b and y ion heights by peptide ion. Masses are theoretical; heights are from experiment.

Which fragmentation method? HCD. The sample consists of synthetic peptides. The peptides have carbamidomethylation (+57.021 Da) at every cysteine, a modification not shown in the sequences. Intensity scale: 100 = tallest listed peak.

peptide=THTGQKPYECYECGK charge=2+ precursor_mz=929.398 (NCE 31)
147.113 [4] [y1], 204.134 [18] [y2], 239.114 [100] [b2], 340.162 [34] [b3], 364.165 [44] [y3], 493.208 [12] [y4], 525.242 [23] [b5], 653.337 [35] [b6], 656.271 [12] [y5], 747.820 [7] [b12^2]
810.345 [36] [y13^2], 816.302 [15] [y6], 878.875 [20] [y14^2], 945.344 [5] [y7], 1042.495 [7] [b9], 1205.460 [93] [y9], 1333.555 [20] [y10], 1494.632 [7] [b12], 1518.635 [18] [y12], 1619.683 [17] [y13]

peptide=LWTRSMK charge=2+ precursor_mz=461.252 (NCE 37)
147.113 [24] [y1], 278.153 [2] [y2], 300.171 [6] [b2], 365.185 [7] [y3], 404.710 [10] [y6^2], 521.286 [6] [y4], 557.319 [5] [b4], 622.334 [100] [y5], 644.352 [7] [b5], 775.392 [4] [b6]
808.413 [79] [y6]

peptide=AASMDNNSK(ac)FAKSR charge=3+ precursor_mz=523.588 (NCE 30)
143.081 [37] [b2], 175.119 [9] [y1], 230.114 [10] [b3], 262.151 [13] [y2], 390.246 [3] [y3], 461.283 [7] [y4], 490.270 [11] [y8^2], 547.291 [42] [y9^2], 604.805 [86] [y10^2], 608.352 [12] [y5]
670.325 [32] [y11^2], 713.841 [100] [y12^2], 749.359 [11] [y13^2], 778.457 [7] [y6], 865.489 [7] [y7]

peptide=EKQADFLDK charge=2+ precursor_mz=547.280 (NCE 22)
147.113 [22] [y1], 258.145 [17] [b2], 262.140 [22] [y2], 375.224 [7] [y3], 386.203 [23] [b3], 418.711 [5] [y7^2], 457.241 [4] [b4], 482.759 [48] [y8^2], 522.292 [53] [y4], 572.267 [32] [b5]
637.319 [22] [y5], 708.356 [57] [y6], 719.336 [1] [b6], 832.420 [4] [b7], 836.415 [100] [y7], 947.447 [15] [b8]

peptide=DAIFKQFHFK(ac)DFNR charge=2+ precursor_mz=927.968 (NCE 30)
175.119 [15] [y1], 187.071 [15] [b2], 289.162 [6] [y2], 300.155 [69] [b3], 436.230 [43] [y3], 447.224 [12] [b4], 551.257 [16] [y4], 703.377 [33] [b6], 704.860 [45] [y10^2], 721.363 [33] [y5]
778.394 [96] [y11^2], 834.936 [30] [y12^2], 850.446 [18] [b7], 868.431 [55] [y6], 870.454 [47] [y13^2], 987.505 [17] [b8], 1005.490 [90] [y7], 1134.573 [15] [b9], 1152.558 [95] [y8], 1280.617 [100] [y9]
1304.679 [11] [b10], 1408.712 [41] [y10], 1419.706 [18] [b11], 1555.781 [19] [y11]

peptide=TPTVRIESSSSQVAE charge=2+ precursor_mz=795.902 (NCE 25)
148.060 [26] [y1], 219.098 [48] [y2], 300.155 [3] [b3], 318.166 [23] [y3], 446.225 [6] [y4], 573.293 [9] [b11^2], 620.289 [5] [y6], 637.323 [100] [b12^2], 668.409 [8] [b6], 686.857 [96] [b13^2]
707.321 [5] [y7], 722.376 [37] [b14^2], 794.353 [7] [y8], 797.452 [26] [b7], 884.484 [12] [b8], 923.395 [4] [y9], 971.516 [12] [b9], 1058.548 [15] [b10], 1145.580 [17] [b11], 1273.638 [59] [b12]
1372.707 [29] [b13]

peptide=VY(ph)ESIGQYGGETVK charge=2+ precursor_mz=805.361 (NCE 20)
147.113 [7] [y1], 246.181 [3] [y2], 343.105 [26] [b2], 347.229 [7] [y3], 472.148 [27] [b3], 533.293 [4] [y5], 559.180 [21] [b4], 590.314 [21] [y6], 634.312 [1] [y12^2], 672.264 [22] [b5]
729.286 [7] [b6], 753.378 [30] [y7], 755.827 [5] [y13^2], 857.344 [16] [b7], 881.436 [7] [y8], 938.458 [100] [y9], 1020.407 [11] [b8], 1051.542 [14] [y10], 1077.429 [1] [b9], 1138.574 [24] [y11]
1263.493 [4] [b11], 1267.616 [24] [y12], 1463.609 [6] [b13], 1510.646 [1] [y13]

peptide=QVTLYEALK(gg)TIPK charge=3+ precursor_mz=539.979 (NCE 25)
147.113 [8] [y1], 228.134 [14] [b2], 244.166 [100] [y2], 329.182 [2] [b3], 350.721 [17] [y5^2], 357.250 [13] [y3], 407.263 [22] [y6^2], 442.266 [6] [b4], 442.782 [28] [y7^2], 458.297 [35] [y4]
507.303 [15] [y8^2], 588.835 [82] [y9^2], 605.329 [7] [b5], 645.377 [25] [y10^2], 695.901 [45] [y11^2], 700.435 [47] [y5], 734.372 [9] [b6], 745.435 [6] [y12^2], 805.409 [12] [b7], 813.519 [27] [y6]
884.556 [29] [y7], 918.493 [5] [b8], 1013.599 [11] [y8], 1176.662 [7] [y9]

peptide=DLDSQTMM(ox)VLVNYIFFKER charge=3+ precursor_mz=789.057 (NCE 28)
175.119 [15] [y1], 229.118 [100] [b2], 304.162 [8] [y2], 344.145 [51] [b3], 431.177 [32] [b4], 432.257 [14] [y3], 558.795 [10] [y8^2], 579.325 [27] [y4], 664.872 [8] [y10^2], 714.406 [8] [y11^2]
726.393 [62] [y5], 787.924 [38] [y12^2], 839.477 [35] [y6], 853.444 [44] [y13^2], 903.968 [73] [y14^2], 967.997 [28] [y15^2], 1002.541 [34] [y7], 1011.513 [44] [y16^2], 1069.026 [69] [y17^2], 1116.584 [90] [y8]
1215.652 [65] [y9], 1328.736 [41] [y10]

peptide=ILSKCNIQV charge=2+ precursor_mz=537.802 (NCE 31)
118.086 [29] [y1], 227.175 [74] [b2], 246.145 [24] [y2], 415.234 [13] [b7^2], 481.260 [13] [y8^2], 602.333 [8] [b5], 716.376 [100] [b6], 761.397 [8] [y6], 829.460 [61] [b7], 848.429 [95] [y7]
961.514 [27] [y8]